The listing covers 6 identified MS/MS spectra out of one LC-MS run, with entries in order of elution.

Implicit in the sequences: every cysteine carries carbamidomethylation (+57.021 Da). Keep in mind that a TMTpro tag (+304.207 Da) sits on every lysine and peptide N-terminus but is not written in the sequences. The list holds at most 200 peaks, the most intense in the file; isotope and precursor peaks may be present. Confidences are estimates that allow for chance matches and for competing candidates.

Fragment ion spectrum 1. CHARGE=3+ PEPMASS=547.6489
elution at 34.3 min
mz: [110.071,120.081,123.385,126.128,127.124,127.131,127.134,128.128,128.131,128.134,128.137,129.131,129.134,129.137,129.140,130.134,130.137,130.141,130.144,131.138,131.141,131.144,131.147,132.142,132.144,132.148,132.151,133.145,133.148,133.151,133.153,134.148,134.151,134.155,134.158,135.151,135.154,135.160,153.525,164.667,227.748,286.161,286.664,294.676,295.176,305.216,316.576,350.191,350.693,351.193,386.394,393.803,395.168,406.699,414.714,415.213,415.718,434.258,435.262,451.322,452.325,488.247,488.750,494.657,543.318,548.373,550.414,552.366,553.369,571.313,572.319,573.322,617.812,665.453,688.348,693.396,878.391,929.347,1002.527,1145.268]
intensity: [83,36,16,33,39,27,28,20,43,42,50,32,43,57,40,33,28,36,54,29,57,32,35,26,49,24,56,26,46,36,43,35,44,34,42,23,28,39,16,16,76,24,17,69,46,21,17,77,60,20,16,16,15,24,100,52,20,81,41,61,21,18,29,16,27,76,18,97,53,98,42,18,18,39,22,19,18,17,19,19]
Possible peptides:
1. EHQEFLTK selected as M+1, 0.99
Calculated monoisotopic mass: 1638.9227 Da | Residues the ladder does not order: none
Ions assigned: 451.322 -> y1; 552.366 -> y2; 665.453 -> y3; 434.258 -> b1; 571.313 -> b2; 286.161 -> b2²⁺; 350.191 -> b3²⁺; 414.714 -> b4²⁺; 488.247 -> b5²⁺; 543.318 -> a2; 395.168 -> int(HQE); 110.071 -> imm. H; 120.081 -> imm. F; 305.216 -> whole tag; 126.128 -> reporter ion; 127.124 -> reporter ion; 127.131 -> reporter ion; 127.134 -> reporter ion; 128.128 -> reporter ion; 128.131 -> reporter ion; 128.134 -> reporter ion; 128.137 -> reporter ion; 129.131 -> reporter ion; 129.134 -> reporter ion; 129.137 -> reporter ion; 129.140 -> reporter ion; 130.134 -> reporter ion; 130.137 -> reporter ion; 130.141 -> reporter ion; 130.144 -> reporter ion; 131.138 -> reporter ion; 131.141 -> reporter ion; 131.144 -> reporter ion; 131.147 -> reporter ion; 132.142 -> reporter ion; 132.144 -> reporter ion; 132.148 -> reporter ion; 132.151 -> reporter ion; 133.145 -> reporter ion; 133.148 -> reporter ion; 133.151 -> reporter ion; 133.153 -> reporter ion; 134.148 -> reporter ion; 134.151 -> reporter ion; 134.155 -> reporter ion; 134.158 -> reporter ion; 135.151 -> reporter ion; 135.154 -> reporter ion; 135.160 -> reporter ion; 286.664 -> b2²⁺ M+1; 350.693 -> b3²⁺ M+1; 351.193 -> b3²⁺ M+2; 415.213 -> b4²⁺ M+1; 415.718 -> b4²⁺ M+2; 435.262 -> b1 M+1; 452.325 -> y1 M+1; 488.750 -> b5²⁺ M+1; 553.369 -> y2 M+1; 572.319 -> b2 M+1; 573.322 -> b2 M+2

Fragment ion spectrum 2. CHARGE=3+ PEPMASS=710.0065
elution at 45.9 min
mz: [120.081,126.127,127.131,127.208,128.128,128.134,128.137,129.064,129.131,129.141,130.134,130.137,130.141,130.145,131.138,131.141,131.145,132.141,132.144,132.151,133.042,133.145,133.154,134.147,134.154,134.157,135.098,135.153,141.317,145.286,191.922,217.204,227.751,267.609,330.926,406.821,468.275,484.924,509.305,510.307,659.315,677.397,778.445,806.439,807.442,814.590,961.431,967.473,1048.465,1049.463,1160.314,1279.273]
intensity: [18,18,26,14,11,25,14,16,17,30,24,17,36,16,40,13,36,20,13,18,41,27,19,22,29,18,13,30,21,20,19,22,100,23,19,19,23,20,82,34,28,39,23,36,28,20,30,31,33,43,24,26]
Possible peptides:
1. GFPAECISGNMNQNQR selected as M+1, 0.90
Calculated monoisotopic mass: 2125.9958 Da | Residues the ladder does not order: G1-F2, P3-A4, C6-I7, G9-R16
Ions assigned: 961.431 -> y8; 1048.465 -> y9; 509.305 -> b2; 677.397 -> b4; 806.439 -> b5; 778.445 -> a5; 120.081 -> imm. F; 133.042 -> imm. C(cam); 126.127 -> reporter ion; 127.131 -> reporter ion; 128.128 -> reporter ion; 128.134 -> reporter ion; 128.137 -> reporter ion; 129.131 -> reporter ion; 129.141 -> reporter ion; 130.134 -> reporter ion; 130.137 -> reporter ion; 130.141 -> reporter ion; 130.145 -> reporter ion; 131.138 -> reporter ion; 131.141 -> reporter ion; 131.145 -> reporter ion; 132.141 -> reporter ion; 132.144 -> reporter ion; 132.151 -> reporter ion; 133.145 -> reporter ion; 133.154 -> reporter ion; 134.147 -> reporter ion; 134.154 -> reporter ion; 134.157 -> reporter ion; 135.153 -> reporter ion; 510.307 -> b2 M+1; 807.442 -> b5 M+1; 1049.463 -> y9 M+1

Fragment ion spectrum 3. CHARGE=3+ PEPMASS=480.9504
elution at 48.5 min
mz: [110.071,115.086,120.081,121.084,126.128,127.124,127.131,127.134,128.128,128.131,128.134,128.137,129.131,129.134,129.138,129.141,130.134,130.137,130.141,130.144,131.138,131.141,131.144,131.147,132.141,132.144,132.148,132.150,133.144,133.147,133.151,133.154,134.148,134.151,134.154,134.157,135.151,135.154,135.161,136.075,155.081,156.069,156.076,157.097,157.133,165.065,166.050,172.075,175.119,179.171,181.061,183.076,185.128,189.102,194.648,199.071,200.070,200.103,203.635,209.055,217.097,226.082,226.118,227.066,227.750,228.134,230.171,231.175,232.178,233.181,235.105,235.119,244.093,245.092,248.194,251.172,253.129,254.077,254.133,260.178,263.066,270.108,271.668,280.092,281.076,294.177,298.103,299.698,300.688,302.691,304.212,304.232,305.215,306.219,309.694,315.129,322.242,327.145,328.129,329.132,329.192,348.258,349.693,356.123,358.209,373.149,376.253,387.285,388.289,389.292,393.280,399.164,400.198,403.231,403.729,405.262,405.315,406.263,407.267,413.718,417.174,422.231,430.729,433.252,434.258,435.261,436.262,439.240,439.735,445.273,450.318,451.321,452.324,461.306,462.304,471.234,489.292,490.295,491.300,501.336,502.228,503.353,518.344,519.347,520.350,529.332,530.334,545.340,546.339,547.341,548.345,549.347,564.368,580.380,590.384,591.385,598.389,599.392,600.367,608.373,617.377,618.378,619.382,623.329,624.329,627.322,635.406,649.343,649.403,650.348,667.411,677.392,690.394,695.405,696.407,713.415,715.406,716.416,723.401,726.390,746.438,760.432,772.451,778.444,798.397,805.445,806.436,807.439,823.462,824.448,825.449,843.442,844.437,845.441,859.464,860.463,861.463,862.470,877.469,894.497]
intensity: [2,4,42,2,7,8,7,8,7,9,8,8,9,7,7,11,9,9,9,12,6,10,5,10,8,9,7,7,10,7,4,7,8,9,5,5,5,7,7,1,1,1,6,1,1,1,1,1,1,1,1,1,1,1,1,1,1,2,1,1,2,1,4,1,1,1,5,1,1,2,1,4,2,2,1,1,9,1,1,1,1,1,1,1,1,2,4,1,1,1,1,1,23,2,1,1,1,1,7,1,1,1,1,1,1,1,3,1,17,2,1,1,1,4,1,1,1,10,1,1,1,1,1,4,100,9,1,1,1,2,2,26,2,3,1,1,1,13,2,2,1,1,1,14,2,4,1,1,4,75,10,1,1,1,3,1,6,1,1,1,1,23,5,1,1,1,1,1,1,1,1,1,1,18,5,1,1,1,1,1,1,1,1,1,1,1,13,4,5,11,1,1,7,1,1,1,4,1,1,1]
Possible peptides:
1. EIAQD(-18.01)FK, 0.90
Calculated monoisotopic mass: 1439.8270 Da | Residues the ladder does not order: none
Ions assigned: 451.321 -> y1; 598.389 -> y2; 299.698 -> y2²⁺; 695.405 -> y3; 823.462 -> y4; 894.497 -> y5; 434.258 -> b1; 547.341 -> b2; 618.378 -> b3; 746.438 -> b4; 580.380 -> y2-H2O; 677.392 -> y3-H2O; 806.436 -> y4-NH3; 403.231 -> y4-H2O²⁺; 877.469 -> y5-NH3; 439.240 -> y5-NH3²⁺; 529.332 -> b2-H2O; 600.367 -> b3-H2O; 406.263 -> a1; 519.347 -> a2; 590.384 -> a3; 157.133 -> int(IA-CO); 185.128 -> int(IA); 200.103 -> int(AQ); 217.097 -> int(D(-18.01)F-CO); 226.082 -> int(QD(-18.01)); 245.092 -> int(D(-18.01)F); 373.149 -> int(QD(-18.01)F); 120.081 -> imm. F; 305.215 -> whole tag; 126.128 -> reporter ion; 127.124 -> reporter ion; 127.131 -> reporter ion; 127.134 -> reporter ion; 128.128 -> reporter ion; 128.131 -> reporter ion; 128.134 -> reporter ion; 128.137 -> reporter ion; 129.131 -> reporter ion; 129.134 -> reporter ion; 129.138 -> reporter ion; 129.141 -> reporter ion; 130.134 -> reporter ion; 130.137 -> reporter ion; 130.141 -> reporter ion; 130.144 -> reporter ion; 131.138 -> reporter ion; 131.141 -> reporter ion; 131.144 -> reporter ion; 131.147 -> reporter ion; 132.141 -> reporter ion; 132.144 -> reporter ion; 132.148 -> reporter ion; 132.150 -> reporter ion; 133.144 -> reporter ion; 133.147 -> reporter ion; 133.151 -> reporter ion; 133.154 -> reporter ion; 134.148 -> reporter ion; 134.151 -> reporter ion; 134.154 -> reporter ion; 134.157 -> reporter ion; 135.151 -> reporter ion; 135.154 -> reporter ion; 135.161 -> reporter ion; 121.084 -> imm. F M+1; 306.219 -> whole tag M+1; 403.729 -> y4-H2O²⁺ M+1; 407.267 -> a1 M+1; 435.261 -> b1 M+1; 436.262 -> b1 M+2; 452.324 -> y1 M+1; 520.350 -> a2 M+1; 530.334 -> b2-H2O M+1; 548.345 -> b2 M+1; 549.347 -> b2 M+2; 591.385 -> a3 M+1; 599.392 -> y2 M+1; 619.382 -> b3 M+1; 696.407 -> y3 M+1; 807.439 -> y4-NH3 M+1

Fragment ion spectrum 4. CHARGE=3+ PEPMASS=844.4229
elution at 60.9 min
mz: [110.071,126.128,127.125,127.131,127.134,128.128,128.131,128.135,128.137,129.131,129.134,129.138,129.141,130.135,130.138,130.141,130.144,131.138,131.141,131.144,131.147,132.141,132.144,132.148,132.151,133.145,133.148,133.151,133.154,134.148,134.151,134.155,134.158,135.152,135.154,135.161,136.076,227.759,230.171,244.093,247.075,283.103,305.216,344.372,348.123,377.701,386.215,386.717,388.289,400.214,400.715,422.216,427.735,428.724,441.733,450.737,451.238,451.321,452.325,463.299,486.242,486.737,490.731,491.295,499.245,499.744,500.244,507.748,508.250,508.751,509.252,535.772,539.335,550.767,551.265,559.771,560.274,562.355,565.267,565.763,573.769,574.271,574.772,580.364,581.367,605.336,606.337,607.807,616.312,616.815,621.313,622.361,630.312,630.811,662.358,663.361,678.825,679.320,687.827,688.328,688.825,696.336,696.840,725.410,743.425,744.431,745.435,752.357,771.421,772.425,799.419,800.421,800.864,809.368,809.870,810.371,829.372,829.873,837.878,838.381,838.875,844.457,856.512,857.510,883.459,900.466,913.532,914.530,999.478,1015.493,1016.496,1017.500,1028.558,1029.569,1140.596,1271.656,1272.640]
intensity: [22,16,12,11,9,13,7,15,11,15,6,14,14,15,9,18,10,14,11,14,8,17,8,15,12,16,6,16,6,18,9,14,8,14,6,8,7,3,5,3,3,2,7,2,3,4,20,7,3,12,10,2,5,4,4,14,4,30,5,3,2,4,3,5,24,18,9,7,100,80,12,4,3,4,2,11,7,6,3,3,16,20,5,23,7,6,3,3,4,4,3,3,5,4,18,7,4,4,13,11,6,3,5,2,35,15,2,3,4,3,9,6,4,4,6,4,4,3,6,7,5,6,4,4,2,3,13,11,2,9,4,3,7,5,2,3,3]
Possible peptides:
1. WNGHTDMIDQDGLYEK selected as M+1, 0.99
Calculated monoisotopic mass: 2529.2455 Da | Residues the ladder does not order: none
Ions assigned: 451.321 -> y1; 580.364 -> y2; 743.425 -> y3; 856.512 -> y4; 913.532 -> y5; 1028.558 -> y6; 1271.656 -> y8; 491.295 -> b1; 605.336 -> b2; 662.358 -> b3; 799.419 -> b4; 400.214 -> b4²⁺; 900.466 -> b5; 450.737 -> b5²⁺; 1015.493 -> b6; 508.250 -> b6²⁺; 573.769 -> b7²⁺; 630.312 -> b8²⁺; 687.827 -> b9²⁺; 809.368 -> b11²⁺; 837.878 -> b12²⁺; 562.355 -> y2-H2O; 725.410 -> y3-H2O; 441.733 -> b5-H2O²⁺; 499.245 -> b6-H2O²⁺; 621.313 -> b8-H2O²⁺; 678.825 -> b9-H2O²⁺; 679.320 -> b9-NH3²⁺; 800.864 -> b11-NH3²⁺; 829.372 -> b12-NH3²⁺; 463.299 -> a1; 771.421 -> a4; 244.093 -> int(DQ); 247.075 -> int(DM); 348.123 -> int(TDM); 110.071 -> imm. H; 136.076 -> imm. Y; 305.216 -> whole tag; 126.128 -> reporter ion; 127.125 -> reporter ion; 127.131 -> reporter ion; 127.134 -> reporter ion; 128.128 -> reporter ion; 128.131 -> reporter ion; 128.135 -> reporter ion; 128.137 -> reporter ion; 129.131 -> reporter ion; 129.134 -> reporter ion; 129.138 -> reporter ion; 129.141 -> reporter ion; 130.135 -> reporter ion; 130.138 -> reporter ion; 130.141 -> reporter ion; 130.144 -> reporter ion; 131.138 -> reporter ion; 131.141 -> reporter ion; 131.144 -> reporter ion; 131.147 -> reporter ion; 132.141 -> reporter ion; 132.144 -> reporter ion; 132.148 -> reporter ion; 132.151 -> reporter ion; 133.145 -> reporter ion; 133.148 -> reporter ion; 133.151 -> reporter ion; 133.154 -> reporter ion; 134.148 -> reporter ion; 134.151 -> reporter ion; 134.155 -> reporter ion; 134.158 -> reporter ion; 135.152 -> reporter ion; 135.154 -> reporter ion; 135.161 -> reporter ion; 400.715 -> b4²⁺ M+1; 451.238 -> b5²⁺ M+1; 452.325 -> y1 M+1; 499.744 -> b6-H2O²⁺ M+1; 500.244 -> b6-H2O²⁺ M+2; 508.751 -> b6²⁺ M+1; 509.252 -> b6²⁺ M+2; 574.271 -> b7²⁺ M+1; 574.772 -> b7²⁺ M+2; 581.367 -> y2 M+1; 606.337 -> b2 M+1; 630.811 -> b8²⁺ M+1; 663.361 -> b3 M+1; 688.328 -> b9²⁺ M+1; 688.825 -> b9²⁺ M+2; 744.431 -> y3 M+1; 745.435 -> y3 M+2; 772.425 -> a4 M+1; 800.421 -> b4 M+1; 809.870 -> b11²⁺ M+1; 810.371 -> b11²⁺ M+2; 829.873 -> b12-NH3²⁺ M+1; 838.381 -> b12²⁺ M+1; 857.510 -> y4 M+1; 914.530 -> y5 M+1; 1016.496 -> b6 M+1; 1017.500 -> b6 M+2; 1029.569 -> y6 M+1

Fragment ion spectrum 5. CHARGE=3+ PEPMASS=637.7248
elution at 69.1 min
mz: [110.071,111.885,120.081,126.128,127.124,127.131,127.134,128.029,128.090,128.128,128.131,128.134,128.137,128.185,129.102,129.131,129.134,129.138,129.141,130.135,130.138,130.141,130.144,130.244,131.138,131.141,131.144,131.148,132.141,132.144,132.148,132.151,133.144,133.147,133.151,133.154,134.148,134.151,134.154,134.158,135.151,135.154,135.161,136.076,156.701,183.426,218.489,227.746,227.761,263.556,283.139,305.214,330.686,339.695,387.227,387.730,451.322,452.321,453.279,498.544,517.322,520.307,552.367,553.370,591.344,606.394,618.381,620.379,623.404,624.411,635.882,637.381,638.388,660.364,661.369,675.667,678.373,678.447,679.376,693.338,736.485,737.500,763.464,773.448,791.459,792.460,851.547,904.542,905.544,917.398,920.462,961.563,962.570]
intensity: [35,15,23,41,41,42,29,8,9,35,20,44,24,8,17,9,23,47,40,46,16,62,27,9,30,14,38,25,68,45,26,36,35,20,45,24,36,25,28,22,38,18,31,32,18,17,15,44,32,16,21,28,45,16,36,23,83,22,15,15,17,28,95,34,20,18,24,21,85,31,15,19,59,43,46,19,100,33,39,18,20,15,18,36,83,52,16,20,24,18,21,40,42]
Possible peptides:
1. SQASIIGVNLATK selected as M+1, 0.99
Calculated monoisotopic mass: 1909.1494 Da | Residues the ladder does not order: S1-Q2, V8-N9
Ions assigned: 451.322 -> y1; 552.367 -> y2; 623.404 -> y3; 736.485 -> y4; 520.307 -> b2; 591.344 -> b3; 678.373 -> b4; 791.459 -> b5; 904.542 -> b6; 961.563 -> b7; 660.364 -> b4-H2O; 773.448 -> b5-H2O; 763.464 -> a5; 305.214 -> whole tag; 126.128 -> reporter ion; 127.124 -> reporter ion; 127.131 -> reporter ion; 127.134 -> reporter ion; 128.128 -> reporter ion; 128.131 -> reporter ion; 128.134 -> reporter ion; 128.137 -> reporter ion; 129.131 -> reporter ion; 129.134 -> reporter ion; 129.138 -> reporter ion; 129.141 -> reporter ion; 130.135 -> reporter ion; 130.138 -> reporter ion; 130.141 -> reporter ion; 130.144 -> reporter ion; 131.138 -> reporter ion; 131.141 -> reporter ion; 131.144 -> reporter ion; 131.148 -> reporter ion; 132.141 -> reporter ion; 132.144 -> reporter ion; 132.148 -> reporter ion; 132.151 -> reporter ion; 133.144 -> reporter ion; 133.147 -> reporter ion; 133.151 -> reporter ion; 133.154 -> reporter ion; 134.148 -> reporter ion; 134.151 -> reporter ion; 134.154 -> reporter ion; 134.158 -> reporter ion; 135.151 -> reporter ion; 135.154 -> reporter ion; 135.161 -> reporter ion; 452.321 -> y1 M+1; 553.370 -> y2 M+1; 624.411 -> y3 M+1; 661.369 -> b4-H2O M+1; 679.376 -> b4 M+1; 792.460 -> b5 M+1; 905.544 -> b6 M+1; 962.570 -> b7 M+1

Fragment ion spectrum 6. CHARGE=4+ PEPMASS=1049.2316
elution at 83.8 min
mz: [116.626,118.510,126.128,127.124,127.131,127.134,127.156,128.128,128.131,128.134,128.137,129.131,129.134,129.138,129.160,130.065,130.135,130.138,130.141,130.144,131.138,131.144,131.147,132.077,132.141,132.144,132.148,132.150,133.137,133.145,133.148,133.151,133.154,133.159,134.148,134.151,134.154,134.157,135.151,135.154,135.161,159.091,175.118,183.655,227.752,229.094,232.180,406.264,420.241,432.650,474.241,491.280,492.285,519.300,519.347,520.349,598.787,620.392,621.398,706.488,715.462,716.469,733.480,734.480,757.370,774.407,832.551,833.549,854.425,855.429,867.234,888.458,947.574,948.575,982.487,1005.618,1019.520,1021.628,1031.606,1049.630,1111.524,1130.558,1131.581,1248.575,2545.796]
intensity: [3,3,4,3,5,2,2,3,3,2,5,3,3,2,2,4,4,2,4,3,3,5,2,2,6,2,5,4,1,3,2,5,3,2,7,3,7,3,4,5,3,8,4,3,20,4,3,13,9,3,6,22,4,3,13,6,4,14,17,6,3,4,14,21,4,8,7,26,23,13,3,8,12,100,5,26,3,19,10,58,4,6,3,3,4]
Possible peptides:
1. DAPWNNQPDAAWNSQFEGPWNSQHEQPPWGGGQR selected as M+1, 0.85
Calculated monoisotopic mass: 4191.8921 Da | Residues the ladder does not order: P3-W4, N6-Q7, P8-Q23, P28-W29, G30-Q33
Ions assigned: 175.118 -> y1; 474.241 -> y5; 757.370 -> y7; 854.425 -> y8; 982.487 -> y9; 1111.524 -> y10; 1248.575 -> y11; 420.241 -> b1; 491.280 -> b2; 774.407 -> b4; 888.458 -> b5; 1130.558 -> b7; 159.091 -> imm. W; 126.128 -> reporter ion; 127.124 -> reporter ion; 127.131 -> reporter ion; 127.134 -> reporter ion; 128.128 -> reporter ion; 128.131 -> reporter ion; 128.134 -> reporter ion; 128.137 -> reporter ion; 129.131 -> reporter ion; 129.134 -> reporter ion; 129.138 -> reporter ion; 130.135 -> reporter ion; 130.138 -> reporter ion; 130.141 -> reporter ion; 130.144 -> reporter ion; 131.138 -> reporter ion; 131.144 -> reporter ion; 131.147 -> reporter ion; 132.141 -> reporter ion; 132.144 -> reporter ion; 132.148 -> reporter ion; 132.150 -> reporter ion; 133.137 -> reporter ion; 133.145 -> reporter ion; 133.148 -> reporter ion; 133.151 -> reporter ion; 133.154 -> reporter ion; 134.148 -> reporter ion; 134.151 -> reporter ion; 134.154 -> reporter ion; 134.157 -> reporter ion; 135.151 -> reporter ion; 135.154 -> reporter ion; 135.161 -> reporter ion; 492.285 -> b2 M+1; 855.429 -> y8 M+1

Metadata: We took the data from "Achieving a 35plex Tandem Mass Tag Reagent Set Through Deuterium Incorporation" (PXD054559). Source organism: Homo sapiens. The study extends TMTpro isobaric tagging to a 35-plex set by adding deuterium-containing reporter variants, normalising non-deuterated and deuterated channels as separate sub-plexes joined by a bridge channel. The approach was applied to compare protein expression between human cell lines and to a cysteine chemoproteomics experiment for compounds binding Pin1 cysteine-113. Sample details: material: cells. Cleaved with trypsin. Note that fragmentation was by HCD.